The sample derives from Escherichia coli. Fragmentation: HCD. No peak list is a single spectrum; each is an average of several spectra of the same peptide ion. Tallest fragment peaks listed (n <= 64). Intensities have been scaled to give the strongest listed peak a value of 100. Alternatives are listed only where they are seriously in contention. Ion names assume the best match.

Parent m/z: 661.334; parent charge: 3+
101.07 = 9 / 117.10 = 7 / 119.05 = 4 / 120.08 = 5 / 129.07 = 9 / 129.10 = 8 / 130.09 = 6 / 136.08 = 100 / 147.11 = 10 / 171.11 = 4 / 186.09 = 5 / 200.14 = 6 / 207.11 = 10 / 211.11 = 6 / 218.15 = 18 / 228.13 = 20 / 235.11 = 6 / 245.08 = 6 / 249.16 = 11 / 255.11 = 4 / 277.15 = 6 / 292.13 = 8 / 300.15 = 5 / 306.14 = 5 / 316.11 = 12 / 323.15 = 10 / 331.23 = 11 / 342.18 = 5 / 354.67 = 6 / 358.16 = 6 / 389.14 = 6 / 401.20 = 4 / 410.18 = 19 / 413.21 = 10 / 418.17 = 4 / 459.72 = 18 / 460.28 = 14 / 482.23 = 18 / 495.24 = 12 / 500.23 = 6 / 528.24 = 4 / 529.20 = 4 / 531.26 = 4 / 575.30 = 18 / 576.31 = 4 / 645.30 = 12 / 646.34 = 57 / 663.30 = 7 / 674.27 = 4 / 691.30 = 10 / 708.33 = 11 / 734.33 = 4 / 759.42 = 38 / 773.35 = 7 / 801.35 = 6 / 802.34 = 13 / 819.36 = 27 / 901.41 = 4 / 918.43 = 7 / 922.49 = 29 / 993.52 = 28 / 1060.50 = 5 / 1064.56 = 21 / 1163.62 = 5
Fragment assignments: 147.11 is y1 +K, 218.15 is y2 +A, 331.23 is y3 +I, 460.28 is y4 +E, 575.30 is y5 +D, 646.34 is y6 +A, 759.42 is y7 +L, 922.49 is y8 +Y, 993.52 is y9 +A, 1064.56 is y10 +A, 228.13 is b2 +VQ, 342.18 is b3 +N, 413.21 is b4 +A, 528.24 is b5 +S(fo), 691.30 is b6 +Y, 819.36 is b7 +Q, 918.43 is b8 +V, 1060.50 is b10 +AA, 129.10 is y1-H2O, 130.09 is y1-NH3, 211.11 is b2-NH3, 674.27 is b6-NH3, 801.35 is b7-H2O, 802.34 is b7-NH3, 901.41 is b8-NH3, 200.14 is a2, 171.11 is internal VA, 186.09 is internal NA, 207.11 is internal AY-CO, 235.11 is internal AY, 245.08 is internal DE, 249.16 is internal YL-CO, 277.15 is internal YL, 292.13 is internal YQ, 300.15 is internal LAD, 306.14 is internal AAY, 316.11 is internal ADE, 358.16 is internal DEI, 101.07 is Imm-Q, 136.08 is Imm-Y, 576.31 is y5 isotope
Likeliest peptide: VQNAS(fo)YQVAAYLADEIAK
Est. probability: 99%
Not ruled out: none
Modified residues: formylation on S5 | Monoisotopic mass: 1980.9793 Da | Cleavages seen: 16 of 17 | Residues the ladder does not order: V1-Q2